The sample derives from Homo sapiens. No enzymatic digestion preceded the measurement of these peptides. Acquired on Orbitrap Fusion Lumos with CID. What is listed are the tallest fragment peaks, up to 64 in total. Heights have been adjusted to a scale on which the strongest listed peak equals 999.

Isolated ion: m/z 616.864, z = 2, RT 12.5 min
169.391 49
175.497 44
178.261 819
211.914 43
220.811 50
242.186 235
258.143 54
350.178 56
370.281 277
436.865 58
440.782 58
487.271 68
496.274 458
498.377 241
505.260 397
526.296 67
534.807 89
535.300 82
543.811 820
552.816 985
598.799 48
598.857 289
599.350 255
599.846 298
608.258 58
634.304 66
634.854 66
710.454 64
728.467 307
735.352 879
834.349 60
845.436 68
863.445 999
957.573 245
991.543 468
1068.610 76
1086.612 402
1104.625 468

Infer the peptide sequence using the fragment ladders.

The precursor ion (m/z 616.864, charge 2+) has a neutral mass of 1231.713 Da.

y ions read from the C-terminal end; the starting point is water plus a proton (19.018):
y ion 505.260: +486.242 = a gap, left open
y ion 634.304: +129.044 = E
y ion 735.352: +101.048 = T
y ion 863.445: +128.093 = K
y ion 991.543: +128.098 = K
y ion 1104.625: +113.082 = L/I
From the final y ion to the full peptide (MH+): 128.10 = K

In the b series, reading runs from the N-terminus and begins at a proton (1.007):
b2 242.186: +241.179 = a gap that may be K + L/I (this step gives no order)
b3 370.281: +128.095 = K
b4 498.377: +128.096 = K
b6 728.467: +230.090 = a gap that may be E + T, or M + V (this step gives no order)
b8 957.573: +229.106 = a gap that may be Q + T (this step gives no order)
b9 1086.612: +129.039 = E
The last b ion falls 128.10 short of MH+ minus water, which corresponds to K

From these steps alone: KLKKTE(229.106 Da)EK. Any L could be I.

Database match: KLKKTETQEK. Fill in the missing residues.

229.106 = TQ (calculated 229.106)
Total: 1231.714 Da calculated, 1231.713 Da from the precursor.

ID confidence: secure
Assigned peaks:
505.260: y4
634.304: y5
735.352: y6
863.445: y7
991.543: y8
496.274: y8++
1104.625: y9
552.816: y9++
242.186: b2
370.281: b3
498.377: b4
728.467: b6
957.573: b8
1086.612: b9
543.811: b9++
258.143: y2-H2O
845.436: y7-H2O
487.271: y8-H2O++
710.454: b6-H2O
1068.610: b9-H2O
534.807: b9-H2O++
535.300: b9-NH3++